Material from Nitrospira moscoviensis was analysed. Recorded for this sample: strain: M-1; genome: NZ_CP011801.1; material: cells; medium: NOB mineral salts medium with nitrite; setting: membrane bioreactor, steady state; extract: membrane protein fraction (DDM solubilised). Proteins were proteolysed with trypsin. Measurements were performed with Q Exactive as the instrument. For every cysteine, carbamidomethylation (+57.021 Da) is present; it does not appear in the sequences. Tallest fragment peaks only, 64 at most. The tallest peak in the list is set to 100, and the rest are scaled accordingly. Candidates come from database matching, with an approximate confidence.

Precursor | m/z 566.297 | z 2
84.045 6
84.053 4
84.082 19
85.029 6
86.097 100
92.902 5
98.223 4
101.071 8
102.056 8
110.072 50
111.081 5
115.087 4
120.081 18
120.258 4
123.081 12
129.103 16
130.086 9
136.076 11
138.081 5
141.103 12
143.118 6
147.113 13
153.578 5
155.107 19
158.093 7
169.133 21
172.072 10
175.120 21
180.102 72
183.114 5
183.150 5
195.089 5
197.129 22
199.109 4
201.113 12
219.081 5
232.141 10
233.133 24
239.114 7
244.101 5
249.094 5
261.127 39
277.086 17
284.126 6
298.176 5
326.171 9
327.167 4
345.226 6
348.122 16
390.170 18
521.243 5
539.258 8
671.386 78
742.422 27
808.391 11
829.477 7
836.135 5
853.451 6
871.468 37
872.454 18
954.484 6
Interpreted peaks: {"y1": 175.120, "y2": 232.141, "y3": 345.226, "y6": 671.386, "y7": 742.422, "y8": 871.468, "b2": 261.127, "b3": 390.170, "y1-NH3": 158.093, "y8-H2O": 853.451, "b2-CH4SO": 197.129, "b3-CH4SO": 326.171, "a2": 233.133, "internal-PT": 199.109, "internal-M(+15.99)E": 277.086, "internal-PTQ": 327.167, "internal-M(+15.99)EA": 348.122, "imm(E-H2O)": 84.045, "imm(L/I)": 86.097, "imm(Q)": 101.071, "imm(E)": 102.056}
Sequences that fit:
  IM(+15.99)EAPTQLGR (99%)
Modifications: oxidation on M2
Chemical formula: C47H82N14O16S
Bonds covered: 6 of 9
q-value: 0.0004
Protein: Transporter (NITMOv2_1616, A0A0K2GAS0)
Species: Nitrospira moscoviensis
Observed mass: 1130.579 Da
Order taken from the database: I1-M2, P5-Q7